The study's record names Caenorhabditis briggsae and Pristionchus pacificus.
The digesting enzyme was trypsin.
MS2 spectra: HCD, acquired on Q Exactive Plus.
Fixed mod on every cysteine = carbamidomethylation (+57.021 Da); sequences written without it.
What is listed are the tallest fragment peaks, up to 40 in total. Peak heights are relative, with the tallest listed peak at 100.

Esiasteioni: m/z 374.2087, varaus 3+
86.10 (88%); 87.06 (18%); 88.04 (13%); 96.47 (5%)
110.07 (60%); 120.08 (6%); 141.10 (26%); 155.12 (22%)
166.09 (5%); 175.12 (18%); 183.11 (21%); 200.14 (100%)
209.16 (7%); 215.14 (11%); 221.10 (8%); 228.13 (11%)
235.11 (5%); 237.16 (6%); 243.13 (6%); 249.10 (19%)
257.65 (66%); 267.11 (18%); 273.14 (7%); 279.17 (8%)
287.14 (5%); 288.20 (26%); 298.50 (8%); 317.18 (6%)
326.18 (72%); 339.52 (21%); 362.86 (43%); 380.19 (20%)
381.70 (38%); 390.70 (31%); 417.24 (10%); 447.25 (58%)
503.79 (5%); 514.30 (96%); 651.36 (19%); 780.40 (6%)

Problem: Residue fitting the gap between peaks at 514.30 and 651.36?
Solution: They sit 137.06 apart, and that matches histidine (H) (residue mass 137.06).

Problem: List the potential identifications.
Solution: NILEHPEIR
Posterior probability: 99%

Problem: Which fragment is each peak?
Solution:
| m/z | ion |
|---|---|
| 175.12 | y1 |
| 288.20 | y2 |
| 417.24 | y3 |
| 514.30 | y4 |
| 257.65 | y4++ |
| 651.36 | y5 |
| 326.18 | y5++ |
| 780.40 | y6 |
| 390.70 | y6++ |
| 447.25 | y7++ |
| 298.50 | y7+++ |
| 503.79 | y8++ |
| 228.13 | b2 |
| 317.18 | y5-H2O++ |
| 381.70 | y6-H2O++ |
| 87.06 | a1 |
| 200.14 | a2 |
| 215.14 | int(LE-CO) |
| 243.13 | int(LE) |
| 249.10 | int(EH-H2O) |
| 267.11 | int(EH) |
| 380.19 | int(LEH) |
| 86.10 | immonium L/I |
| 110.07 | immonium H |